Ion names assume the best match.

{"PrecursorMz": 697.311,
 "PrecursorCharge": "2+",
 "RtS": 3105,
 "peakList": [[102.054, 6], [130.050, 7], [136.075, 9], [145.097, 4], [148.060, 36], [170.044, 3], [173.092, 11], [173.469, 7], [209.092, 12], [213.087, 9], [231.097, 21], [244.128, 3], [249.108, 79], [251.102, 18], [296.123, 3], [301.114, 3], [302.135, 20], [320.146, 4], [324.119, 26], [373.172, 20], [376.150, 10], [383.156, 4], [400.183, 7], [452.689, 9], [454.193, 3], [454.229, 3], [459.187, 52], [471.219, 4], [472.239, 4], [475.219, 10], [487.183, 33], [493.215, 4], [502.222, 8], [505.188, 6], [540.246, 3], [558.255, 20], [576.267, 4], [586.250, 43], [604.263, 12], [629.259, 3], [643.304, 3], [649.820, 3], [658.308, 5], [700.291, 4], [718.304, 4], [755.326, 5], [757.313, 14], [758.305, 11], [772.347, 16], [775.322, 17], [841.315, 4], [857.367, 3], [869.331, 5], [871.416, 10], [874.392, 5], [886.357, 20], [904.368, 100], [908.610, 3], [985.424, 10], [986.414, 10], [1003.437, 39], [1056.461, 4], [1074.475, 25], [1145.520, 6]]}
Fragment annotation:
148.060  y1
249.108  y2
320.146  y3
505.188  b4
604.263  b5
718.304  b6
775.322  b7
904.368  b8
1003.437  b9
1074.475  b10
1145.520  b11
130.050  y1-H2O
231.097  y2-H2O
302.135  y3-H2O
373.172  y4-H2O
472.239  y5-H2O
658.308  y7-H2O
772.347  y8-H2O
871.416  y9-H2O
209.092  b2-H2O
324.119  b3-H2O
487.183  b4-H2O
586.250  b5-H2O
700.291  b6-H2O
757.313  b7-H2O
758.305  b7-NH3
886.357  b8-H2O
985.424  b9-H2O
986.414  b9-NH3
1056.461  b10-H2O
102.054  a1
576.267  a5
145.097  AT-CO internal
173.092  AT internal
213.087  PD internal
244.128  AAT internal
301.114  NGE internal
376.150  PDY internal
400.183  VNGE internal
475.219  PDYV internal
136.075  immonium Y
Call: EPDYVNGEVAATE
Certainty: almost certain, 99%
PTMs: none
Calculated monoisotopic mass: 1392.6045 Da
Backbone bonds with an ion: 9 of 12
Organism: Homo sapiens
Neutral mass: 1392.607 Da

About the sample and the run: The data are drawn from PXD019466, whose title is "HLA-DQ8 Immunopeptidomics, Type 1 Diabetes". Sample organism: Homo sapiens. Experimental condition: material: B lymphoblastoid cells (EBV-transformed), HLA-DQ8 immunopurified peptides; extract: anti-HLA-DQ immunoaffinity, acid elution. No protease was used to prepare these peptides. Instrument for these spectra: Orbitrap Fusion.